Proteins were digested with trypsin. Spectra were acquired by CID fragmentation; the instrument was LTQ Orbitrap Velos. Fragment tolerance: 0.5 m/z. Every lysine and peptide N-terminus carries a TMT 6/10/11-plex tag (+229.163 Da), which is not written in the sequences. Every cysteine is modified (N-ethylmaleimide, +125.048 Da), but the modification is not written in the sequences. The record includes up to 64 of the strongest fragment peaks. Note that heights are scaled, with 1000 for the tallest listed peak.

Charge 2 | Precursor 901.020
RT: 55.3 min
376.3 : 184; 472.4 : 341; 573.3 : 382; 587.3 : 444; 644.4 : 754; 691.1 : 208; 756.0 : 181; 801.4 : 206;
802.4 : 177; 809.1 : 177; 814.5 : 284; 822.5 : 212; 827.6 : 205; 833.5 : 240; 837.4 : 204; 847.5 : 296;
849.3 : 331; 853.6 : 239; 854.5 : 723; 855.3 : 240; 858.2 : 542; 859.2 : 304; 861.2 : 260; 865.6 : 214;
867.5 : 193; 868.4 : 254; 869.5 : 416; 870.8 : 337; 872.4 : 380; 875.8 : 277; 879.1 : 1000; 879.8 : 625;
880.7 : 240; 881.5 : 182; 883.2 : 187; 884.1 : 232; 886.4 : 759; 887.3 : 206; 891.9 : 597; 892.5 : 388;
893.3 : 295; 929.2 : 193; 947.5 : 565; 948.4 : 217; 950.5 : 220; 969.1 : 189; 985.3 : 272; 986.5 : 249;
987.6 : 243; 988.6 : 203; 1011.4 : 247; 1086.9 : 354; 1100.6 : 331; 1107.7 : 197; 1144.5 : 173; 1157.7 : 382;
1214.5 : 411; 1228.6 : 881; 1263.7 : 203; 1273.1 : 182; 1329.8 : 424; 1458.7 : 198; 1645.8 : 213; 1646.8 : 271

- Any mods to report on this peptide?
  Negative.

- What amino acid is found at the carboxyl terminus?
  K, that is, lysine.

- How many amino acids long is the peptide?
  Peptide length = 12 residues.

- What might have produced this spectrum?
  1) IETPYNPLGPNK: near certain

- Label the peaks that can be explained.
  y1 at 376.3, b2 at 472.4, b3 at 573.3, y3 at 587.3, y4 at 644.4, b5 at 833.5, y6-NH3 at 837.4, y6 at 854.5, precursor-H2O²⁺ at 891.9, b6 at 947.5, b6 13C at 948.4, y7-H2O at 950.5, b8 at 1157.7, y9 at 1228.6, y10 at 1329.8, y11 at 1458.7

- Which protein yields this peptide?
  4632419I22Rik protein (Brip1os, Q6NXM5), residues 230 to 241.

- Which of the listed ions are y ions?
  y1, y3, y4, y6, y9, y10 and y11.

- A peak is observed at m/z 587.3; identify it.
  The peak at m/z 587.3 belongs to y3, i.e. the last 3 residues (PNK), charge 1+.

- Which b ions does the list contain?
  b2, b3, b5, b6 and b8.